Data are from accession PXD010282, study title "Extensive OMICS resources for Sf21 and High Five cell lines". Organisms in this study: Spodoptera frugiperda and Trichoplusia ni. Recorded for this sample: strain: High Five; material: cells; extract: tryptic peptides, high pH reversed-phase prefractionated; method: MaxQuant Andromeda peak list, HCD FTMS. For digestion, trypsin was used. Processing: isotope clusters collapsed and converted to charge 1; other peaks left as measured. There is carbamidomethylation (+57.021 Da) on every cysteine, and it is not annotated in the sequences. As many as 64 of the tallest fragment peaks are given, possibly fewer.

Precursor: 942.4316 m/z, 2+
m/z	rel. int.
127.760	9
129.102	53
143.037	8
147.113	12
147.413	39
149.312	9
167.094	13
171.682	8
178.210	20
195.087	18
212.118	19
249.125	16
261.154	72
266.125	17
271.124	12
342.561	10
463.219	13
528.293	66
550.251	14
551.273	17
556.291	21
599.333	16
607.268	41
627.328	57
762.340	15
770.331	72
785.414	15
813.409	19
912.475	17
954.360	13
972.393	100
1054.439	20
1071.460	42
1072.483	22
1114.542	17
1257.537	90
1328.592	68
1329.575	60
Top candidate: FTIGHAWVSDYGSSDNK (confidence 0.99)
Chemical formula: C84H118N22O28
Precursor error: +0.0 ppm
Matched intensity: 77%
Bond coverage: 11 of 16
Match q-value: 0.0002
Observed mass: 1882.849 Da
Order not shown by the fragments: F1-T2, I3-H5, S9-D10, S14-D15
Fragment matches:
y(1)-H2O 129.102
y(1) 147.113
int(GH-CO) 167.094
int(GH) 195.087
b(2) 249.125
y(2) 261.154
int(GHA) 266.125
y(4) 463.219
a(5) 528.293
y(5) 550.251
b(5) 556.291
a(6) 599.333
y(6) 607.268
b(6) 627.328
y(7) 770.331
a(7) 785.414
b(7) 813.409
b(8) 912.475
y(9) 972.393
y(10)-NH3 1054.439
y(10) 1071.460
b(10) 1114.542
y(11) 1257.537
y(12) 1328.592